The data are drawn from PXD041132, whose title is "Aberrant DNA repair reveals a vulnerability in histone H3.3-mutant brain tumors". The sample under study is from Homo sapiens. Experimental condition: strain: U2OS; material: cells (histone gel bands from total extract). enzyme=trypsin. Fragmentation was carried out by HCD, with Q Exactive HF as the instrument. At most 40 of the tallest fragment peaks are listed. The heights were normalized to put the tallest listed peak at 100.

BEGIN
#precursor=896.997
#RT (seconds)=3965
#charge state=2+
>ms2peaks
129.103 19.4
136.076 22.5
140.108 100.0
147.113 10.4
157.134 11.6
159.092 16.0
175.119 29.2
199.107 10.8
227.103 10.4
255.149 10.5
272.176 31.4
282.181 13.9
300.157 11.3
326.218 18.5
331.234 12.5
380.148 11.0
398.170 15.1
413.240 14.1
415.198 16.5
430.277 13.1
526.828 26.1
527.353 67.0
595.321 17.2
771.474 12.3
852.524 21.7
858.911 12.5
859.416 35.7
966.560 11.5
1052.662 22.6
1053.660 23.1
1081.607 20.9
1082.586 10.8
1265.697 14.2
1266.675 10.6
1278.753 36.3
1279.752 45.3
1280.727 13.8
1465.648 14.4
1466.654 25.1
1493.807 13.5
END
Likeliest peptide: WLDLK[Propionyl]DNPLDPVLAK - 0.90
Modifications: propionylation on K5 | Calculated monoisotopic mass: 1791.9771 Da | Share of listed intensity explained: 32% | Backbone bonds with an ion: 9 of 14 | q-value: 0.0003 | Protein match: Leucine-rich repeat-containing protein 59 (LRRC59, Q96AG4) | Taxon: Homo sapiens
Interpreted peaks: {"y1-H2O": 129.103, "y1": 147.113, "imm W": 159.092, "a2": 272.176, "y3": 331.234, "int DLK[Propionyl]": 413.240, "b3": 415.198, "y5": 527.353, "y8": 852.524, "y9": 966.560, "y10": 1081.607, "y11": 1265.697, "y13": 1493.807}